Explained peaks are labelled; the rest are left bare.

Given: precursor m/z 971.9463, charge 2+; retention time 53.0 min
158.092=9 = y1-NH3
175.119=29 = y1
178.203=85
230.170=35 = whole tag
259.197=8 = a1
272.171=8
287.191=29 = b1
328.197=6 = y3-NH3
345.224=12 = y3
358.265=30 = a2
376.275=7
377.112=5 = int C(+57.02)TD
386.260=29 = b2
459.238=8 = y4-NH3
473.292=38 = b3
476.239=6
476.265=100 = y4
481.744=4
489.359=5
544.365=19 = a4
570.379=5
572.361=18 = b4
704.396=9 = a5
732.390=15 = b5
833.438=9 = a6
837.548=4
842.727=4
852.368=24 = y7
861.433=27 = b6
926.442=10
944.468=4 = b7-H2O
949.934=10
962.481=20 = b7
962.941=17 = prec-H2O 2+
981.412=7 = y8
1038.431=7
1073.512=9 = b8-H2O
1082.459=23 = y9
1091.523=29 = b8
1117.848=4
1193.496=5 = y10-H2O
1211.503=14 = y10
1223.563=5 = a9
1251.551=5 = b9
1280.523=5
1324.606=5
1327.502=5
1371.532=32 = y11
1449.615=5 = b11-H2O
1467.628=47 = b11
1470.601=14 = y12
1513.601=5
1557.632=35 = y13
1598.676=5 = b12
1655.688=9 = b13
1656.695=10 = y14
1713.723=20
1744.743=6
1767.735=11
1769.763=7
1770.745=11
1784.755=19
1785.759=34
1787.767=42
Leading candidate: (+229.16)-GVSVC(+57.02)ETEC(+57.02)TDMGLR, high, 99%
Modified residues: a TMT 6/10/11-plex tag on the N-terminus, carbamidomethylation on C5 and carbamidomethylation on C9; Formula: C74[13C]4H132N21[15N]O29S3; Mass error: -0.9 ppm; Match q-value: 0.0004; Observed mass: 1941.878 Da

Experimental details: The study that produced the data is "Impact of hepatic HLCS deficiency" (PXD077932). The sample is from Mus musculus. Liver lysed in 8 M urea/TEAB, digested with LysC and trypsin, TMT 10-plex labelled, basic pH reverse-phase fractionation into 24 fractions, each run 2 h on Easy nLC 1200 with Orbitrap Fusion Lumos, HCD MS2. Conditions of this sample: run type: fraction series; material: liver; genotype: Hlcs floxed; time: 24 h fasted; tmt mix: eGFP-injected control and iCre-injected Hlcs liver knockout; fraction: 23. The protease here was trypsin. Spectra were recorded on Orbitrap Fusion Lumos using HCD fragmentation.